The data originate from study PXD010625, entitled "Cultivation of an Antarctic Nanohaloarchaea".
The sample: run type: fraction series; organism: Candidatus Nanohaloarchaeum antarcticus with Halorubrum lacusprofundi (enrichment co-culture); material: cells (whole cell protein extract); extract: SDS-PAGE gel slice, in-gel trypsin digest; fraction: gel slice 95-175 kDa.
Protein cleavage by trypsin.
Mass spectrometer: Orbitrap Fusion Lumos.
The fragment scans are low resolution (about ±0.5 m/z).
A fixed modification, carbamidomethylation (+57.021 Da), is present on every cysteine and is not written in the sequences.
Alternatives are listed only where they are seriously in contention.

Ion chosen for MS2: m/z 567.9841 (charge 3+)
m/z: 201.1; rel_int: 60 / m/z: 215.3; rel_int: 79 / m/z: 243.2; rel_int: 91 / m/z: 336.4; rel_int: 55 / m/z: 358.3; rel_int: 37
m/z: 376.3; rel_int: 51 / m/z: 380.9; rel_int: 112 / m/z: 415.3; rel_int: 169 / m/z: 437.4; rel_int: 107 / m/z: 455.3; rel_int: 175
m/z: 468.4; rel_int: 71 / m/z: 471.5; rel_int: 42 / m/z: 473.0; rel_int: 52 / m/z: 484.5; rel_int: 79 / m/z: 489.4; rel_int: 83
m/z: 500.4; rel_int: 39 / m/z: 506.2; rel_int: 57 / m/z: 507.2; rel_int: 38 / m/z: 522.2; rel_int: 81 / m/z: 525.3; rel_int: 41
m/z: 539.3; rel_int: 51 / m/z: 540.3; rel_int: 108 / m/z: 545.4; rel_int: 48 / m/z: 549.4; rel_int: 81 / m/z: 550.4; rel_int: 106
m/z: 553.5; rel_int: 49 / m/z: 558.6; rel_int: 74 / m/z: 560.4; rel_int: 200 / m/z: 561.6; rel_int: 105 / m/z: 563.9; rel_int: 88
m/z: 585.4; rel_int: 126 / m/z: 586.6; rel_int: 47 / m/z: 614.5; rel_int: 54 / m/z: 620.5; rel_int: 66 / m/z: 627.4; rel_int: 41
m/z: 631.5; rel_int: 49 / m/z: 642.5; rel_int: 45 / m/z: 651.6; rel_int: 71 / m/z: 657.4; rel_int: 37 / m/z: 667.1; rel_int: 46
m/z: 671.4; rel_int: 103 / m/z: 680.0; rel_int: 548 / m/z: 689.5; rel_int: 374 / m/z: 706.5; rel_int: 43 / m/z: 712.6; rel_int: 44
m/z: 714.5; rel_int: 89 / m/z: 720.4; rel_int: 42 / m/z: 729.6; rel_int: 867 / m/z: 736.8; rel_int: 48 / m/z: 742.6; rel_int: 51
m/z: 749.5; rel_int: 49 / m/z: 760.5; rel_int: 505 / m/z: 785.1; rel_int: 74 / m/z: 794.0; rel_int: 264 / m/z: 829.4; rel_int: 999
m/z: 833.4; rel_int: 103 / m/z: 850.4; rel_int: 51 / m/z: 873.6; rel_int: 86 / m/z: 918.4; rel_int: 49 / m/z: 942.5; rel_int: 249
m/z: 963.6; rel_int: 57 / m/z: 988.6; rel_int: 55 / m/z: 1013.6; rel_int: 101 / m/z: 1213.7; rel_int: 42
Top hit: VREVTEDIAEALKTK (prob. 99%)
PTMs: none; Elemental formula: C73H128N20O26; Calculated mass: 1700.9309 Da; Error: -0.2 ppm; Explained intensity: 47%; Bonds covered: 9 of 14; Order taken from the database: V1-V4, K13-K15
Marked peaks: b7 at 829.4; y7 at 760.5; y6 at 689.5; b8 at 942.5; y5 at 560.4; b7 2+ at 415.3; b5 at 585.4; y7 2+ at 380.9; y8 2+ at 437.4; y10-H2O 2+ at 550.4; y6-H2O at 671.4; b9 at 1013.6; b6 at 714.5; y8 at 873.6; y4 at 489.4; b4 at 484.5; y9 at 988.6; y3 at 376.3; b5 13C at 586.6; b11 at 1213.7